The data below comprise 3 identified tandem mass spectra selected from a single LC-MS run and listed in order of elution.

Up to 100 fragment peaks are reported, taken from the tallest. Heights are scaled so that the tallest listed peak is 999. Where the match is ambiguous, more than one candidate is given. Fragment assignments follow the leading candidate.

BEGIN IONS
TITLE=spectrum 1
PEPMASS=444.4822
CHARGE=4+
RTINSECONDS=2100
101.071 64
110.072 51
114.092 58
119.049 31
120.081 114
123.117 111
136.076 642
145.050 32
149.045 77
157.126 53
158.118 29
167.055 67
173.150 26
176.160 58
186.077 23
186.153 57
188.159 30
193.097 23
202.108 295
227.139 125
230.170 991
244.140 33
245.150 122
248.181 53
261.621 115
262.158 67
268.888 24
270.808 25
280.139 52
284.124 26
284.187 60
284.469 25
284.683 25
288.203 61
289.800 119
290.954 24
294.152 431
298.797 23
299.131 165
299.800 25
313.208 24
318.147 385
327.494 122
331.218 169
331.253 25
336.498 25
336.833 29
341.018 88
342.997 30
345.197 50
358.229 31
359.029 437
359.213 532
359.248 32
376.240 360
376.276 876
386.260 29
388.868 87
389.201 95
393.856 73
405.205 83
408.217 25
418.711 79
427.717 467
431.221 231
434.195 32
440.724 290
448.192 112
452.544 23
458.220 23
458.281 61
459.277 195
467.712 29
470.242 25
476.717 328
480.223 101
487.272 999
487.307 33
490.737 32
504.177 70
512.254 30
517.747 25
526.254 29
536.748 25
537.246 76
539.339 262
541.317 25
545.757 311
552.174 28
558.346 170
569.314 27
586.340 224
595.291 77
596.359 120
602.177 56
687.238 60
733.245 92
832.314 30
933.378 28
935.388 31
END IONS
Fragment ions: [(487.272, "b2"), (230.170, "whole tag"), (376.276, "y1"), (136.076, "imm(Y)"), (359.213, "b1"), (545.757, "y8²⁺"), (539.339, "y2"), (586.340, "b3"), (459.277, "a2"), (558.346, "a3"), (331.218, "a1"), (596.359, "y3"), (480.223, "y6-NH3²⁺"), (595.291, "y9²⁺"), (537.246, "y8-NH3²⁺"), (101.071, "imm(Q)"), (359.248, "y1-NH3"), (569.314, "b3-NH3"), (536.748, "y8-H2O²⁺"), (470.242, "b2-NH3")]
Proposed peptide: (+229.16)-EQVVGGDVQGYK(+229.16) plus a calcium ion in place of two protons (+37.947 Da), site not determined
Confidence: 0.90
Protein's organism: Mus musculus

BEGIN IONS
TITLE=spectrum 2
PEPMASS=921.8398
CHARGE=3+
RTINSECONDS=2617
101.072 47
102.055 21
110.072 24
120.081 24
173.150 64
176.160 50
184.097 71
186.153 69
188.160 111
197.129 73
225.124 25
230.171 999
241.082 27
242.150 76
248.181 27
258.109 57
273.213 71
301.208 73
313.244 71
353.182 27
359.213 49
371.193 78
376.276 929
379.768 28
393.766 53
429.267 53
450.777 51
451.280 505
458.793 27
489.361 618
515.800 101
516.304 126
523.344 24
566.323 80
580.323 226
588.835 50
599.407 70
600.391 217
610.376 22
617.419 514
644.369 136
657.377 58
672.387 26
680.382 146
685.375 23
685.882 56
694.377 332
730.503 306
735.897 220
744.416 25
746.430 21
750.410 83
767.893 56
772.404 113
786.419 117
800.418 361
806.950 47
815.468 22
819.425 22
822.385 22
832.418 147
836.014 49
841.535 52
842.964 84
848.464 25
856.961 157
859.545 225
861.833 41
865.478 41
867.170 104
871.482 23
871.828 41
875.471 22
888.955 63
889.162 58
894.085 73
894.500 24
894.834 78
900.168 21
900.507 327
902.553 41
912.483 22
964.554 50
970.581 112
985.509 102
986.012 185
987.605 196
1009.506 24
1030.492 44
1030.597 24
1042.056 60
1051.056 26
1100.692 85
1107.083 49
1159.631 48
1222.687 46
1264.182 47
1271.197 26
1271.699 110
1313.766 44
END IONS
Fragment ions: [(230.171, "whole tag"), (376.276, "y1"), (489.361, "y2"), (617.419, "y3"), (451.280, "b4²⁺"), (694.377, "b7²⁺"), (900.507, "prec-CH4SO³⁺"), (730.503, "y4"), (580.323, "b6²⁺"), (859.545, "y5"), (600.391, "y3-NH3"), (987.605, "y6"), (832.418, "b9²⁺"), (516.304, "b5²⁺ 13C"), (970.581, "y6-NH3"), (515.800, "b5²⁺"), (1100.692, "y7"), (371.193, "int(EIQ)"), (242.150, "int(IQ)"), (301.208, "b1"), (273.213, "a1"), (599.407, "y3-H2O"), (888.955, "b10²⁺"), (258.109, "int(QE)"), (767.893, "b8²⁺"), (429.267, "b2"), (393.766, "b3²⁺"), (841.535, "y5-H2O"), (1159.631, "b6"), (101.072, "imm(Q)"), (353.182, "int(EIQ-H2O)"), (1030.597, "b5"), (685.375, "b7-H2O²⁺"), (102.055, "imm(E)")]
Proposed peptide: (+229.16)-AQK(+229.16)DEEK(+100.02)M(+15.99)EIQEIQLK(+229.16)
Confidence: 0.90
Theoretical neutral mass: 2762.4980 Da
Precursor error: -0.2 ppm
Intensity explained: 62%
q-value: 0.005
Protein's organism: Mus musculus

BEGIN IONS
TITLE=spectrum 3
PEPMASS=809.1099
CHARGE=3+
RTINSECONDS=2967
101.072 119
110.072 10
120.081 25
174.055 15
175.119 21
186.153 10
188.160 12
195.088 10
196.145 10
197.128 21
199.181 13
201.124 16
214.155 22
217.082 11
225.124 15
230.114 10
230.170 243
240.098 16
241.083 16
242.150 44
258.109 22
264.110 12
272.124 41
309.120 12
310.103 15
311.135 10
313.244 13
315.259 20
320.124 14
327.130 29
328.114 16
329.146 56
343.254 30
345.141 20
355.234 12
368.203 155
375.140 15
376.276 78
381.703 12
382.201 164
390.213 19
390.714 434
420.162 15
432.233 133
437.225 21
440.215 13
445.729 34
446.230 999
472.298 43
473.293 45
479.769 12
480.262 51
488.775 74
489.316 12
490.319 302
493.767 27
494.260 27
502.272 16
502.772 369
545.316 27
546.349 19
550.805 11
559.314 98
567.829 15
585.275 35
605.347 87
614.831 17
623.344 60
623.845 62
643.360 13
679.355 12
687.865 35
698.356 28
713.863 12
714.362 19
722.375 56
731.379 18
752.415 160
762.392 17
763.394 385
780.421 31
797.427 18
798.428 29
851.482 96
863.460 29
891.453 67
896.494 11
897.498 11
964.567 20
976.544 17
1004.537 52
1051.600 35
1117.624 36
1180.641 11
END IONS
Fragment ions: [(446.230, "b6²⁺"), (763.394, "b5"), (502.772, "b7²⁺"), (490.319, "y2"), (230.170, "whole tag"), (382.201, "b5²⁺"), (752.415, "y4"), (101.072, "imm(Q)"), (559.314, "b8²⁺"), (851.482, "y5"), (605.347, "y3"), (376.276, "y1"), (891.453, "b6"), (623.845, "b9²⁺ 13C"), (623.344, "b9²⁺"), (722.375, "b11-H2O²⁺"), (1004.537, "b7"), (473.293, "y2-NH3"), (242.150, "int(QL)"), (472.298, "b2"), (1117.624, "b8"), (687.865, "b10²⁺"), (1051.600, "y7"), (343.254, "b1"), (863.460, "a6"), (327.130, "int(QES-H2O)"), (493.767, "b7-H2O²⁺"), (494.260, "b7-NH3²⁺"), (120.081, "imm(F)"), (258.109, "int(QE)"), (214.155, "int(QL-CO)"), (437.225, "b6-H2O²⁺"), (345.141, "int(QES)"), (315.259, "a1"), (964.567, "y6"), (731.379, "b11²⁺"), (614.831, "b9-NH3²⁺"), (976.544, "a7"), (240.098, "int(QE-H2O)"), (201.124, "int(SL)"), (420.162, "int(GD(-18.01)HQ)"), (355.234, "int(QLL)"), (679.355, "b10-NH3²⁺"), (217.082, "int(ES)"), (550.805, "b8-NH3²⁺"), (1180.641, "y8"), (110.072, "imm(H)"), (230.114, "int(QE-CO)")]
Proposed peptide: (+229.16)-LEGD(-18.01)HQLLQESLVFDNK(+229.16)
Confidence: 0.85
Runners-up: something else (0.15)
Theoretical neutral mass: 2424.3055 Da
Precursor error: +1.0 ppm
Intensity explained: 72%
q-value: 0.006
Protein's organism: Mus musculus

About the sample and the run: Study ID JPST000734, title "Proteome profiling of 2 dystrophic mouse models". This one is from Mus musculus. The peptides result from digestion with trypsin. The spectra come from Q Exactive, and fragmentation was by HCD.